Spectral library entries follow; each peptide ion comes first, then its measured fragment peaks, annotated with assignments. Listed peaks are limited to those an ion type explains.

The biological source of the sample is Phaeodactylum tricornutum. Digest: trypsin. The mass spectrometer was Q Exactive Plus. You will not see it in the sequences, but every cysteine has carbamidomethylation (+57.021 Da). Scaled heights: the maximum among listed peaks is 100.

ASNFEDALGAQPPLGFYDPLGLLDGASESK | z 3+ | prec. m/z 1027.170
211.143 = 11 (internal-PL)
216.133 = 3 (y2-H2O)
226.119 = 2 (internal-QP)
234.124 = 4 (internal-NF-CO)
234.144 = 32 (y2)
257.124 = 3 (internal-GAQ)
262.116 = 3 (internal-NF)
268.164 = 18 (internal-PLG)
273.119 = 9 (b3)
277.115 = 3 (internal-FE)
308.195 = 15 (internal-PPL)
345.174 = 5 (y3-H2O)
349.147 = 2 (internal-SNF)
363.185 = 4 (y3)
365.217 = 13 (internal-PPLG)
381.249 = 3 (internal-PLGL)
383.193 = 5 (internal-DPLG)
392.145 = 3 (internal-FED)
420.187 = 3 (b4)
450.215 = 26 (y4)
478.188 = 2 (internal-SNFE)
512.282 = 11 (internal-PPLGF)
521.252 = 5 (y5)
531.219 = 3 (b5-H2O)
532.201 = 2 (b5-NH3)
549.227 = 3 (b5)
578.276 = 55 (y6)
593.818 = 14 (y12(2+))
609.355 = 9 (internal-PLGLLD)
646.248 = 11 (b6-H2O)
647.241 = 5 (b6-NH3)
664.250 = 4 (b6)
675.346 = 10 (internal-PPLGFY)
693.307 = 48 (y7)
717.285 = 5 (b7-H2O)
718.270 = 9 (b7-NH3)
735.292 = 9 (b7)
806.383 = 36 (y8)
830.366 = 4 (b8-H2O)
831.356 = 5 (b8-NH3)
848.377 = 9 (b8)
887.404 = 3 (b9-H2O)
888.380 = 3 (b9-NH3)
905.393 = 12 (b9)
919.467 = 13 (y9)
958.431 = 4 (b10-H2O)
976.493 = 45 (y10)
979.489 = 8 (y19-H2O(2+))
988.503 = 72 (y19(2+))
989.002 = 100 (y19(2+) 13C)
1044.031 = 4 (y20-NH3(2+))
1086.484 = 5 (b11-H2O)
1087.454 = 3 (b11-NH3)
1089.576 = 5 (y11)
1104.496 = 11 (b11)
1168.618 = 5 (y12-H2O)
1169.600 = 3 (y12-NH3)
1186.630 = 90 (y12)
1301.664 = 18 (y13)
1464.705 = 15 (y14)
1668.793 = 11 (y16)
1781.904 = 3 (y17)
1878.979 = 3 (y18)
1976.015 = 3 (y19)
Conf.: secure